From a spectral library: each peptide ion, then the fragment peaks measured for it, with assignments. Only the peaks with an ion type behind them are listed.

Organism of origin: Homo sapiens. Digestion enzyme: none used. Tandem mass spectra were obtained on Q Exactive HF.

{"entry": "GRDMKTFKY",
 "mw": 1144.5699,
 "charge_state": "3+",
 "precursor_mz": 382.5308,
 "mz_array": [84.0815, 104.0535, 120.0813, 136.0761, 182.0816, 197.1038, 214.1304, 221.1287, 249.1241, 260.1427, 276.1709, 310.1768, 312.1302, 329.1572, 432.2028, 457.2465, 460.1982, 505.3142, 558.2946, 588.2936, 686.3862, 808.4131, 836.4086],
 "intensity_array": [79, 22, 83, 71, 26, 10, 8, 8, 3, 4, 11, 25, 5, 100, 13, 12, 18, 3, 16, 15, 6, 5, 9],
 "ann": ["imm K-NH3", "imm M", "imm F", "imm Y", "y1", "b2-NH3", "b2", "int TF-CO", "int TF", "int MK", "int FK", "y2", "b3-NH3", "b3", "a4", "y3", "b4", "int KTFK", "y4", "b5", "y5", "a7", "b7"]}
Match probability: 99%